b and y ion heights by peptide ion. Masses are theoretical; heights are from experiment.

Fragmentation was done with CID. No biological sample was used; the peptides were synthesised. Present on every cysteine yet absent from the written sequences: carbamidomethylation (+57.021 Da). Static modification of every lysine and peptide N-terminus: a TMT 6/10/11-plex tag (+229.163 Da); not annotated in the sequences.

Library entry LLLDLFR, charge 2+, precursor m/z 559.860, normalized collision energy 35
175.119, 60 (y_1)
322.187, 30 (y_2)
343.254, 100 (b_1)
435.271, 899 (y_3)
456.338, 140 (b_2)
550.298, 80 (y_4)
569.422, 90 (b_3)
663.382, 40 (y_5)
684.449, 999 (b_4)
776.466, 80 (y_6)
797.533, 160 (b_5)
944.602, 70 (b_6)

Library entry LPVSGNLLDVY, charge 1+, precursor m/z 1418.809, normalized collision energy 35
440.307, 10 (b_2)
539.375, 70 (b_3)
626.407, 50 (b_4)
683.429, 40 (b_5)
797.472, 180 (b_6)
910.556, 270 (b_7)
1023.640, 360 (b_8)
1076.562, 310 (y_10)
1138.667, 999 (b_9)
1237.735, 829 (b_10)

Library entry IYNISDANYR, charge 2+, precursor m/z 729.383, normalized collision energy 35
338.182, 20 (y_2)
343.254, 150 (b_1)
506.318, 140 (b_2)
523.262, 999 (y_4)
620.361, 210 (b_3)
638.289, 30 (y_5)
733.445, 50 (b_4)
820.477, 70 (b_5)
838.405, 70 (y_7)
935.504, 899 (b_6)
952.448, 110 (y_8)
1006.541, 80 (b_7)
1115.512, 320 (y_9)
1120.584, 100 (b_8)
1283.647, 50 (b_9)

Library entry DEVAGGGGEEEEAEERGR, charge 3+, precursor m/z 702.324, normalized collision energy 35
232.140, 210 (y_2)
259.146, 473 (y_4^2+)
323.667, 53 (y_5^2+)
345.197, 526 (b_1)
359.186, 368 (y_6^2+)
423.707, 263 (y_7^2+)
474.240, 526 (b_2)
488.228, 368 (y_8^2+)
517.284, 158 (y_4)
552.749, 789 (y_9^2+)
573.308, 631 (b_3)
617.271, 999 (y_10^2+)
644.345, 683 (b_4)
646.327, 473 (y_5)
674.292, 789 (y_12^2+)
717.364, 210 (y_6)
731.314, 210 (y_14^2+)
758.388, 315 (b_6)
766.832, 315 (y_15^2+)
815.410, 158 (b_7)
816.366, 736 (y_16^2+)
846.406, 158 (y_7)
872.431, 631 (b_8)
880.888, 894 (y_17^2+)
937.416, 631 (b_16^2+)
965.927, 736 (b_17^2+)
975.449, 894 (y_8)
1001.474, 526 (b_9)
1104.492, 105 (y_9)
1130.516, 210 (b_10)
1259.559, 53 (b_11)
1388.601, 105 (b_12)

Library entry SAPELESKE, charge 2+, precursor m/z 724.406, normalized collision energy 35
317.202, 340 (b_1)
361.200, 30 (y_4^2+)
388.239, 509 (b_2)
485.292, 10 (b_3)
505.318, 100 (y_2)
530.790, 30 (y_7^2+)
592.350, 490 (y_3)
614.335, 310 (b_4)
650.879, 290 (b_8^2+)
727.419, 90 (b_5)
834.477, 310 (y_5)
856.461, 340 (b_6)
943.493, 60 (b_7)
963.520, 50 (y_6)
1060.572, 999 (y_7)
1131.609, 230 (y_8)

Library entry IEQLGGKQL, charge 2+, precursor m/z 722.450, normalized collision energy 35
343.254, 230 (b_1)
472.297, 430 (b_2)
551.327, 20 (y_8^2+)
592.874, 440 (b_7^2+)
600.355, 500 (b_3)
617.418, 70 (y_3)
656.903, 999 (b_8^2+)
674.440, 160 (y_4)
713.440, 889 (b_4)
731.461, 539 (y_5)
770.461, 140 (b_5)
827.482, 60 (b_6)
844.545, 350 (y_6)
972.604, 350 (y_7)
1101.646, 480 (y_8)
1184.740, 30 (b_7)

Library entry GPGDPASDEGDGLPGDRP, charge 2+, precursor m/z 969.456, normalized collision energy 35
272.172, 10 (y_2)
287.192, 10 (b_1)
384.244, 20 (b_2)
441.266, 20 (b_3)
444.220, 20 (y_4)
506.738, 10 (y_10^2+)
541.273, 70 (y_5)
556.293, 999 (b_4)
653.346, 20 (b_5)
654.357, 10 (y_6)
711.378, 629 (y_7)
724.383, 30 (b_6)
811.415, 30 (b_7)
826.405, 30 (y_8)
883.427, 110 (y_9)
911.924, 110 (b_17^2+)
926.442, 220 (b_8)
1012.469, 210 (y_10)
1055.484, 60 (b_9)
1112.506, 10 (b_10)
1127.496, 10 (y_11)
1214.528, 20 (y_12)
1227.533, 350 (b_11)
1284.554, 10 (b_12)
1285.566, 40 (y_13)
1382.618, 789 (y_14)
1397.638, 100 (b_13)
1651.719, 20 (y_17)
1666.739, 80 (b_16)

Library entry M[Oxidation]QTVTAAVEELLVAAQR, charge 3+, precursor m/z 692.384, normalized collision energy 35
303.178, 209 (y_2)
329.206, 46 (y_6^2+)
374.215, 999 (y_3)
377.206, 70 (b_1)
385.748, 23 (y_7^2+)
445.252, 929 (y_4)
450.269, 23 (y_8^2+)
505.264, 70 (b_2)
514.790, 23 (y_9^2+)
544.320, 790 (y_5)
564.325, 46 (y_10^2+)
599.843, 488 (y_11^2+)
606.312, 46 (b_3)
635.362, 116 (y_12^2+)
657.404, 511 (y_6)
705.380, 70 (b_4)
770.488, 116 (y_7)
785.944, 46 (y_15^2+)
806.428, 46 (b_5)
849.973, 23 (y_16^2+)
877.465, 70 (b_6)
899.531, 70 (y_8)
948.502, 70 (b_7)
1028.573, 93 (y_9)
1047.571, 70 (b_8)
1127.642, 23 (y_10)

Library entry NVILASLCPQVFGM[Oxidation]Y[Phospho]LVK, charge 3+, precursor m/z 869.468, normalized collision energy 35
344.213, 20 (b_1)
376.276, 579 (y_1)
416.233, 20 (y_4^2+)
443.282, 60 (b_2)
475.344, 190 (y_2)
489.750, 90 (y_5^2+)
518.261, 60 (y_6^2+)
556.366, 120 (b_3)
588.428, 140 (y_3)
591.795, 390 (y_7^2+)
641.329, 589 (y_8^2+)
669.450, 130 (b_4)
705.359, 70 (y_9^2+)
740.487, 340 (b_5)
753.885, 869 (y_10^2+)
827.519, 490 (b_6)
831.458, 450 (y_4)
833.900, 829 (y_11^2+)
890.442, 90 (y_12^2+)
933.958, 110 (y_13^2+)
940.603, 260 (b_7)
969.477, 90 (y_14^2+)
978.493, 110 (y_5)
1026.019, 90 (y_15^2+)
1035.515, 549 (y_6)
1082.561, 70 (y_16^2+)
1100.634, 999 (b_8)
1132.095, 90 (y_17^2+)
1182.583, 340 (y_7)
1197.686, 70 (b_9)
1281.652, 40 (y_8)
1325.745, 60 (b_10)
1409.710, 10 (y_9)
1424.813, 170 (b_11)
1506.763, 60 (y_10)
1571.882, 120 (b_12)
1628.903, 10 (b_13)

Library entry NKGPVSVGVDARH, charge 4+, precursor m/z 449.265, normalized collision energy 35
156.077, 30 (y_1)
192.111, 40 (y_3^2+)
249.625, 60 (y_4^2+)
299.159, 90 (y_5^2+)
312.178, 20 (y_2)
327.670, 200 (y_6^2+)
351.239, 20 (b_2^2+)
377.204, 100 (y_7^2+)
379.750, 130 (b_3^2+)
383.215, 140 (y_3)
420.720, 30 (y_8^2+)
428.276, 10 (b_4^2+)
477.810, 360 (b_5^2+)
498.242, 519 (y_4)
518.780, 120 (y_10^2+)
521.326, 899 (b_6^2+)
547.291, 430 (y_11^2+)
570.861, 509 (b_7^2+)
597.310, 110 (y_5)
599.371, 999 (b_8^2+)
648.906, 100 (b_9^2+)
654.332, 370 (y_6)
706.419, 70 (b_10^2+)
753.400, 20 (y_7)

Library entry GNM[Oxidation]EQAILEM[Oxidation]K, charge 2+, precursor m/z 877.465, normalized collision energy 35
376.276, 166 (y_1)
523.311, 333 (y_2)
652.354, 166 (y_3)
677.313, 166 (b_4)
765.438, 500 (y_4)
805.371, 999 (b_5)
949.559, 166 (y_6)
989.492, 500 (b_7)
1077.618, 166 (y_7)
1102.576, 333 (b_8)
1231.619, 500 (b_9)